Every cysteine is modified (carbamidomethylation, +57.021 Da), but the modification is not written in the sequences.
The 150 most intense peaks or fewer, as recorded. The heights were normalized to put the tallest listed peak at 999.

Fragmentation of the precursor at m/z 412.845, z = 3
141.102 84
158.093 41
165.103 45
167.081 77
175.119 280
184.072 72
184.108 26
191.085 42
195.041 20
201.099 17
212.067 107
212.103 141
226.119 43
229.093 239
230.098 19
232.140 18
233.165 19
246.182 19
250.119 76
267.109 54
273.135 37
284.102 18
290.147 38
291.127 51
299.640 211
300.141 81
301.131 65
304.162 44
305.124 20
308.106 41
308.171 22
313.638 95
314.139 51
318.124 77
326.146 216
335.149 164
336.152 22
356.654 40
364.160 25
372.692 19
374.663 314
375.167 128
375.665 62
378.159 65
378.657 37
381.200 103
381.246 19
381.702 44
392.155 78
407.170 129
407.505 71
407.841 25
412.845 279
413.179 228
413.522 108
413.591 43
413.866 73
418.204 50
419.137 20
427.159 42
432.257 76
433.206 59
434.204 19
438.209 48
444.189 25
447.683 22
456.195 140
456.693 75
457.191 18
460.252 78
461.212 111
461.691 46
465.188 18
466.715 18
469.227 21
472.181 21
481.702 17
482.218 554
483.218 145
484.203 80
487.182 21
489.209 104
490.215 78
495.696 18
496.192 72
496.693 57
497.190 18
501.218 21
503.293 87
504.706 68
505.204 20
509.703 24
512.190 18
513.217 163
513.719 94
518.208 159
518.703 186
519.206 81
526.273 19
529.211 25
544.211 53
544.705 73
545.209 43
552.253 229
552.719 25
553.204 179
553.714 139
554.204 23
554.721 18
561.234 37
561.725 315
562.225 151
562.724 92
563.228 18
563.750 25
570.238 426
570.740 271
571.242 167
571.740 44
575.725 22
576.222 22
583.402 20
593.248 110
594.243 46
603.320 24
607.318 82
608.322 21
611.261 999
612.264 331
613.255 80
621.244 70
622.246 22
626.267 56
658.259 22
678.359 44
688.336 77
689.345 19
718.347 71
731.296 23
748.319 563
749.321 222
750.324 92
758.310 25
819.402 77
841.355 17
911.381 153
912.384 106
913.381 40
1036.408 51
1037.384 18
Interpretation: PNNYHEFCR, very strong, 99%
Molecular formula: C53H73N17O16S
Share of listed intensity explained: 66%
Bond coverage: 8 of 8
Precursor neutral mass: 1235.513 Da
Residues the ladder does not order: none
Fragment annotation: y1+ at 175.119, y2+ at 335.149, y3+ at 482.218, y4+ at 611.261, y5+ at 748.319, y5++ at 374.663, y6+ at 911.381, y6++ at 456.195, y7++ at 513.217, y8++ at 570.238, b2+ at 212.103, b3+ at 326.146, b4+ at 489.209, b5+ at 626.267, b5++ at 313.638, b6++ at 378.159, y1-NH3+ at 158.093, y2-NH3+ at 318.124, y3-NH3+ at 465.188, y4-H2O+ at 593.248, y5-NH3+ at 731.296, y6-NH3++ at 447.683, y7-NH3++ at 504.706, y8-H2O++ at 561.234, y8-NH3++ at 561.725, b4-NH3+ at 472.181, b5-NH3++ at 305.124, a2+ at 184.108, a4+ at 461.212, precursor-NH3+++ at 407.170, precursor+++ at 412.845, int. NN-CO at 201.099, int. NN at 229.093, int. HE at 267.109, int. YH-CO at 273.135, int. YH at 301.131, int. FC at 308.106, int. NNY at 392.155, int. NNYH at 529.211, int. NYHE at 544.211, int. NN isotope at 230.098, b5++ isotope at 314.139, y2+ isotope at 336.152, y5++ isotope at 375.167, y5++ 2nd isotope at 375.665, b6++ isotope at 378.657, precursor-NH3+++ isotope at 407.505, precursor-NH3+++ 2nd isotope at 407.841, precursor+++ isotope at 413.179, y6++ isotope at 456.693, y6++ 2nd isotope at 457.191, y3+ isotope at 483.218, y7-NH3++ isotope at 505.204, y7++ isotope at 513.719, y8-NH3++ isotope at 562.225, y8-NH3++ 2nd isotope at 562.724, y8-NH3++ 3rd isotope at 563.228, y8++ isotope at 570.740, y8++ 2nd isotope at 571.242, y8++ 3rd isotope at 571.740, y4+ isotope at 612.264, y5+ isotope at 749.321, y5+ 2nd isotope at 750.324, y6+ isotope at 912.384, y6+ 2nd isotope at 913.381

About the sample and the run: Material from Homo sapiens was analysed. Sample details: run type: fraction series; strain: Jurkat; material: cell lysate; extract: ubiquitinated peptides (COFRADIC enrichment); method: Q Exactive. The fragments were produced by HCD.